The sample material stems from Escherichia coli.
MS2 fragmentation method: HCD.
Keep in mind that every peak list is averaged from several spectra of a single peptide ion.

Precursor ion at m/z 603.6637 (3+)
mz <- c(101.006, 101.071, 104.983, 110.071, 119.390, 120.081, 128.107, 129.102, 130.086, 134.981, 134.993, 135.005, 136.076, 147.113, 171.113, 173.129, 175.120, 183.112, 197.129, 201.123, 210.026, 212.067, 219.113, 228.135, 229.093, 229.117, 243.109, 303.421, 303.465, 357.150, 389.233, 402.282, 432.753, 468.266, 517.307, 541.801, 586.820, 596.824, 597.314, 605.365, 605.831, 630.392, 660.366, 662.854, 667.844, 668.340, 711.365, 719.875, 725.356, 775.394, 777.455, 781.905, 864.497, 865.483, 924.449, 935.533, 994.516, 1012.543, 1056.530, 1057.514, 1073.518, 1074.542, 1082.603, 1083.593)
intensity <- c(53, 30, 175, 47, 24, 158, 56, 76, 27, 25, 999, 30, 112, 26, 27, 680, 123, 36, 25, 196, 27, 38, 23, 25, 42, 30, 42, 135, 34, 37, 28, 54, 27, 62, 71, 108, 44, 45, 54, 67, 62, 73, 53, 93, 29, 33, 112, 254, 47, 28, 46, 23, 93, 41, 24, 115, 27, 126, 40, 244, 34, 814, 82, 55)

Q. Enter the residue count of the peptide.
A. Length: 15 residues.

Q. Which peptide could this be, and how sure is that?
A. RTLNNQFASFIDKVR
Conf.: near certain, 99%

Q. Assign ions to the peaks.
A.
mz,ion
101.071,immonium Q
120.081,immonium F
175.120,y1
357.150,int NNQ
389.233,y6++
402.282,y3
432.753,y7++
468.266,y8++
517.307,y4
541.801,y9++
596.824,y10-H2O++
597.314,y10-NH3++
605.831,y10++
630.392,y5
662.854,y11++
711.365,y12-NH3++
719.875,y12++
777.455,y6
864.497,y7
935.533,y8
1082.603,y9
1083.593,y9 isotope

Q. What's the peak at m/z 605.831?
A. m/z 605.831 is labelled y10++, which refers to the last 10 residues (QFASFIDKVR), charge 2+.

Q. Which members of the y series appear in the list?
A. y1, y3, y4, y5, y6, y7, y8, y9, y10, y11 and y12.